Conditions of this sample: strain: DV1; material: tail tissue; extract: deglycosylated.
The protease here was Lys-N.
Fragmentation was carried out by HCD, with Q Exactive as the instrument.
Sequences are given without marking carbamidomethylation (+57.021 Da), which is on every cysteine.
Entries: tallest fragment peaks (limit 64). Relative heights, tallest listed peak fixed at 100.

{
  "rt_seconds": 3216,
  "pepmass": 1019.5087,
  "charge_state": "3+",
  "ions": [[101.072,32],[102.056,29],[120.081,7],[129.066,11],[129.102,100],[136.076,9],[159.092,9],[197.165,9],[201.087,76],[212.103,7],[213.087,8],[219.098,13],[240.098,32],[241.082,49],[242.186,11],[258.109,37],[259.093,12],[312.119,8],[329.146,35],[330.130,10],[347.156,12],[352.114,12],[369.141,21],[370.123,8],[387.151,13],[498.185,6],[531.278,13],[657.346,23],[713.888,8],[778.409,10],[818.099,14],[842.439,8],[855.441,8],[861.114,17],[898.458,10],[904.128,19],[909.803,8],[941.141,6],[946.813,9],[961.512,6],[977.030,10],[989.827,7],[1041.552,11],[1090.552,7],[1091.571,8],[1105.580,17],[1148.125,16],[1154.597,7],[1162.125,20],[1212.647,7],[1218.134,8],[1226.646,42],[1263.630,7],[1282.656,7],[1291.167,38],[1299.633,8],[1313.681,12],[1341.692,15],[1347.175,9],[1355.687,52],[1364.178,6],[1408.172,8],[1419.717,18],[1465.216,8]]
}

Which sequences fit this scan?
{"KLSSDVRNLNADLEQLREQLEEEQEA": 0.99}

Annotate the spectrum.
[(219.10, "y2+"), (347.16, "y3+"), (1263.63, "y21++"), (1408.17, "y24++"), (242.19, "b2+"), (531.28, "b5+"), (1313.68, "b12+"), (657.35, "b12++"), (713.89, "b13++"), (778.41, "b14++"), (842.44, "b15++"), (977.03, "b17++"), (1041.55, "b18++"), (1105.58, "b19++"), (1162.13, "b20++"), (1226.65, "b21++"), (1291.17, "b22++"), (1355.69, "b23++"), (1419.72, "b24++"), (201.09, "y2-H2O+"), (329.15, "y3-H2O+"), (330.13, "y3-NH3+"), (1218.13, "b21-NH3++"), (1282.66, "b22-NH3++"), (1347.18, "b23-NH3++"), (240.10, "int. EQ-H2O"), (241.08, "int. EE-H2O"), (258.11, "int. EQ"), (259.09, "int. EE"), (369.14, "int. EEQ-H2O"), (387.15, "int. EEQ"), (101.07, "Q immonium"), (102.06, "E immonium")]